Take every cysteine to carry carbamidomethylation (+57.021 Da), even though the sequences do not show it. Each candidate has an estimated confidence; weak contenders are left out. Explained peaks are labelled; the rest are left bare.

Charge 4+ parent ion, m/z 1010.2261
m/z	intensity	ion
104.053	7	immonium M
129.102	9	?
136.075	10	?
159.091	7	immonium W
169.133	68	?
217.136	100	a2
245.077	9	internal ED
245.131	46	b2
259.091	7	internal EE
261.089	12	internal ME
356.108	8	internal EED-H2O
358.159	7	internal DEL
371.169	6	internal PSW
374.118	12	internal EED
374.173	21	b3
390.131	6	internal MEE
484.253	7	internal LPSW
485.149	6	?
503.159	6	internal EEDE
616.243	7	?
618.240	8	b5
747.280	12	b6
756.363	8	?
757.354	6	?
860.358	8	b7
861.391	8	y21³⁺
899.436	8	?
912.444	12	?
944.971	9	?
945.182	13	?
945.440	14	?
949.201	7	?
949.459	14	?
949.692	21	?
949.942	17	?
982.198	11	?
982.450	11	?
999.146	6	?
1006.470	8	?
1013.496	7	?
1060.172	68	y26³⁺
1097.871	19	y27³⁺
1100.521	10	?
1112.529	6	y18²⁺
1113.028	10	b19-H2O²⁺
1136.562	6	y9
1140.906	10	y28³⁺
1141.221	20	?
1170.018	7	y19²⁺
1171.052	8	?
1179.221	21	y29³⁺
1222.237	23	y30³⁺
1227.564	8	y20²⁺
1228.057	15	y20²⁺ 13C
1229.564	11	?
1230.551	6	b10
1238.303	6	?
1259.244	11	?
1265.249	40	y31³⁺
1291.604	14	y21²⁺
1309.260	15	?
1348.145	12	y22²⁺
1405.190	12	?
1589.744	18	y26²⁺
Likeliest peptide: LMEEDELPSWIIKDDAEVERLTCEEEEEKIFGR
Estimated probability: 0.90
Theoretical neutral mass: 4036.8922 Da; Precursor error: -4.2 ppm; Intensity explained: 61%; Protein: SWI/SNF-related matrix-associated actin-dependent regulator of chromatin subfamily A member 2 (SMARCA2, P51531); Location: 1274-1306; Protein's organism: Homo sapiens; Observed mass: 4036.875 Da

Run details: The sample material stems from Homo sapiens. Sample conditions: extract: whole proteome; method: triplex SILAC (light/medium/heavy), basic reversed-phase fractionation, Q Exactive; silac mix: light lenalidomide 1 uM, medium lenalidomide 10 uM, heavy DMSO; fraction: 22. Digestion was done with trypsin. The method of fragmentation was HCD.